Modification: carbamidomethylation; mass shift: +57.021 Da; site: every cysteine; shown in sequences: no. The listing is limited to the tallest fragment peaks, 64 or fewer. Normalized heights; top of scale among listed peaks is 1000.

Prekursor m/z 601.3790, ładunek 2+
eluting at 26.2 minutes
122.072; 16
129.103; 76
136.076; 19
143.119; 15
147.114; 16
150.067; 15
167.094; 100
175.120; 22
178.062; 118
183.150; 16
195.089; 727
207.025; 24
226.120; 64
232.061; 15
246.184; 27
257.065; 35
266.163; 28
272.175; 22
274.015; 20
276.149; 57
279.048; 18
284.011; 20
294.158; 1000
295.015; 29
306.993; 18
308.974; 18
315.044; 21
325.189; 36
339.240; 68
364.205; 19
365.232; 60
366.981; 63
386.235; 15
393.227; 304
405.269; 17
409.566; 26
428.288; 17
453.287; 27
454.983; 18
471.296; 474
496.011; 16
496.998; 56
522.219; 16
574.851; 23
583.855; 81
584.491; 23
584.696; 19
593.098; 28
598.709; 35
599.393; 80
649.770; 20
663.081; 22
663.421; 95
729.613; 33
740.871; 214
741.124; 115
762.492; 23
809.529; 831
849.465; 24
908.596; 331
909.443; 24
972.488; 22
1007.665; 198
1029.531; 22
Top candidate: GHVVPIKPQVK 99%
Theoretical neutral mass: 1200.7343 Da | Error: +7.6 ppm | Explained intensity: 76% | Bonds covered: 7 of 10 | Protein: Mitotic interactor and substrate of PLK1 (MISP, Q8IVT2) | Taxon: Homo sapiens | Residues whose order the peaks leave open: G1-H2, P5-I6, P8-Q9
Fragment matches:
| m/z | ion |
|---|---|
| 147.114 | y1 |
| 246.184 | y2 |
| 471.296 | y4 |
| 599.393 | y5 |
| 809.529 | y7 |
| 405.269 | y7++ |
| 908.596 | y8 |
| 1007.665 | y9 |
| 195.089 | b2 |
| 294.158 | b3 |
| 393.227 | b4 |
| 129.103 | y1-H2O |
| 453.287 | y4-H2O |
| 276.149 | b3-H2O |
| 167.094 | a2 |
| 266.163 | a3 |
| 365.232 | a4 |
| 226.120 | int. PQ |
| 325.189 | int. PQV |
| 339.240 | int. PIK |
| 663.421 | int. PIKPQV |

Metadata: Species of origin: Homo sapiens. For these spectra the fragmentation method was HCD.